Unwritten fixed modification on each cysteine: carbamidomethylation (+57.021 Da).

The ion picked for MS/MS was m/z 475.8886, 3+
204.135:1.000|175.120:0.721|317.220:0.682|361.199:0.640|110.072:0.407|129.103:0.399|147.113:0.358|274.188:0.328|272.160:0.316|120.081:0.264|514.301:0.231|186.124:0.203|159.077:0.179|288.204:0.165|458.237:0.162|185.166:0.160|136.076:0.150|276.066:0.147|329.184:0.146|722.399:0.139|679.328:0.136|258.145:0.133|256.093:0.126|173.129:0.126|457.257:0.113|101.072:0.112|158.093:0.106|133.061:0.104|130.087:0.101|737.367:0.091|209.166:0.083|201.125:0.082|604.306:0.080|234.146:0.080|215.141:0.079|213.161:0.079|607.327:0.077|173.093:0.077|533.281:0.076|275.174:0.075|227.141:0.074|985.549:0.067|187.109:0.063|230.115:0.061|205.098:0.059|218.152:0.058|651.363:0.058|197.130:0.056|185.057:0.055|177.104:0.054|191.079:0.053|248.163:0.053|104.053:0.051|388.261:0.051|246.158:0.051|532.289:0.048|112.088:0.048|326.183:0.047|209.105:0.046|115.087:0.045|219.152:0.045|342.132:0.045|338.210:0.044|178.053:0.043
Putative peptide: KYASEDQEGTAAR
Chance of being right: 45%
Alternatives: ETYEGELADTAAR - 15%
More than one peptide fits the precursor and some of the fragments.
Ions assigned under the best match: 175.120 -> y1+; 458.237 -> y5-NH3+; 136.076 -> immonium Y; 457.257 -> y5-H2O+; 101.072 -> immonium Q; 158.093 -> y1-NH3+; 604.306 -> y6+; 246.158 -> y2+; 112.088 -> immonium R-NH3

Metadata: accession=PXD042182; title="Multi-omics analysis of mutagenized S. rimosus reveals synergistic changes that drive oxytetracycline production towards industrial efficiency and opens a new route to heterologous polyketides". Sample source (organism): Streptomyces rimosus subsp. rimosus. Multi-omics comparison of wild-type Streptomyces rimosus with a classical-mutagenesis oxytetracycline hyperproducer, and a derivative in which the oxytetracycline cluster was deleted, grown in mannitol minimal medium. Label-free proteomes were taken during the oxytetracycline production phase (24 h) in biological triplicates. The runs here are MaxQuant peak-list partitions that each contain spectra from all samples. Sample conditions: material: cells. Digestion protease: trypsin. Instrument for these spectra: Q Exactive HF. Charge deconvolution was applied to those fragments whose charge was readable.